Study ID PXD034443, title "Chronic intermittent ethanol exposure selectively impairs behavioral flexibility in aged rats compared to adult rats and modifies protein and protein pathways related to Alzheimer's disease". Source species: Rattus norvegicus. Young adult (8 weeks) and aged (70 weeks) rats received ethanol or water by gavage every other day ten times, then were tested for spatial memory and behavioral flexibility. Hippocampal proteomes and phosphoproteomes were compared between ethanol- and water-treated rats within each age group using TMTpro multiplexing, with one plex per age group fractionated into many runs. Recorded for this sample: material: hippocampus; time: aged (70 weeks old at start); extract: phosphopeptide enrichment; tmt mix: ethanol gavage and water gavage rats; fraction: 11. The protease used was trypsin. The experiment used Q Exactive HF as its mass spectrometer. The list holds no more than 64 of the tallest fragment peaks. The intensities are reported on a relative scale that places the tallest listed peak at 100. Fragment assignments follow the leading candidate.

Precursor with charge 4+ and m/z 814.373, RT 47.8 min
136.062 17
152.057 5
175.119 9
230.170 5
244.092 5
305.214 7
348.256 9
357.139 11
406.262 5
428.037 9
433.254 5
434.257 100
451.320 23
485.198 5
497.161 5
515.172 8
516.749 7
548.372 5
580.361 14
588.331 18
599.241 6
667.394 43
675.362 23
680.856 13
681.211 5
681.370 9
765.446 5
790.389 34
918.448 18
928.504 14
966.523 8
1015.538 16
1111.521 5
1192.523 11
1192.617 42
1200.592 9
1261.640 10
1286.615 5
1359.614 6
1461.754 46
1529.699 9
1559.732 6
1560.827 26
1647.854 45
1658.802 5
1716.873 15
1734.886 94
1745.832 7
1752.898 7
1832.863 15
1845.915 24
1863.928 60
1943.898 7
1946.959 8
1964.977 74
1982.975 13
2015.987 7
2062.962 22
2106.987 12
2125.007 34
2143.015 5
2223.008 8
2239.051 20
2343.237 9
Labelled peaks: 175.119 y1 +R, 966.523 y8, 1192.617 y10 +PE, 1359.614 y11 +S(ph), 1559.732 y13 +TV, 1658.802 y14 +V, 1745.832 y15 +S, 1832.863 y16 +S, 2062.962 y18 +TE, 434.257 b1 +(tmtpro)-E, 588.331 b3 +PG, 675.362 b4 +S, 790.389 b5 +D, 918.448 b6 +Q, 1192.523 b8 +NC(cam), 1261.640 y11-H3PO4, 680.856 y12-H3PO4^2, 1461.754 y13-H3PO4, 1560.827 y14-H3PO4, 1647.854 y15-H3PO4, 1734.886 y16-H3PO4, 1863.928 y17-H3PO4, 1943.898 y17-H2O, 1964.977 y18-H3PO4, 2125.007 y19-H3PO4, 2239.051 y20-H3PO4, 406.262 a1, 244.092 int DQ, 357.139 int PGSD, 485.198 int PGSDQ, 599.241 int PGSDQN, 305.214 intact tag
Candidate: (tmtpro)-EPGSDQNC(cam)TESSVTVS(ph)PEREHVAQAR (confidence 0.99)
Modifications: a TMTpro tag on the N-terminus, carbamidomethylation on C8 and phosphorylation on S16
Chemical formula: C122[13C]7H210N39[15N]2O53PS
Intensity explained: 70%
Bond coverage: 14 of 25